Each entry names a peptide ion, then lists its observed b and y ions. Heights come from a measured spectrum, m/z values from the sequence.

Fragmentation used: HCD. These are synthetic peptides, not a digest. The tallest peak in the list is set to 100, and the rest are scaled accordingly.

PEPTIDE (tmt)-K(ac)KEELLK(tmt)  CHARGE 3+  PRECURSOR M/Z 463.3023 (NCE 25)
245.184 5 y2++
264.689 13 b2++
301.726 4 y3++
329.210 36 b3++
376.276 76 y1
393.732 77 b4++
430.768 3 y5++
450.274 49 b5++
489.360 100 y2
506.816 10 b6++
528.371 25 b2
602.444 37 y3
657.413 6 b3
731.486 9 y4
786.456 9 b4
860.529 6 y5
899.540 3 b5

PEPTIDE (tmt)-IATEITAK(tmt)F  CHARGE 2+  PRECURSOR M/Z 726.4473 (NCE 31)
343.254 67 b1
414.291 36 b2
515.339 21 b3
523.344 30 y2
594.381 27 y3
643.908 99 b8++
644.382 77 b4
695.429 56 y4
757.466 41 b5
808.513 43 y5
858.513 25 b6
929.551 21 b7
937.556 26 y6
1038.603 47 y7
1109.640 100 y8

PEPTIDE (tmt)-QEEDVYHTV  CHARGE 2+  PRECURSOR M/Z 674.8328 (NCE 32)
110.071 81 Imm-H
219.134 8 y2
356.193 24 y3
358.229 4 b1
487.271 4 b2
519.256 3 y4
565.769 45 b7++
616.293 49 b8++
618.325 3 y5
731.341 48 b4
830.409 61 b5
993.473 100 b6
1130.532 3 b7

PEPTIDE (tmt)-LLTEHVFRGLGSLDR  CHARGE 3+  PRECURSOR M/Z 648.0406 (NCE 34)
175.119 100 y1
343.254 26 b1
412.247 47 b5++
456.338 11 b2
461.782 11 b6++
535.316 26 b7++
547.283 11 y5
557.386 11 b3
613.366 11 b8++
628.847 37 y11++
686.429 63 b4
717.389 32 y7
726.930 5 b11++
743.892 11 y13++
770.446 16 b12++
800.434 21 y14++
823.488 16 b5
884.501 68 b14++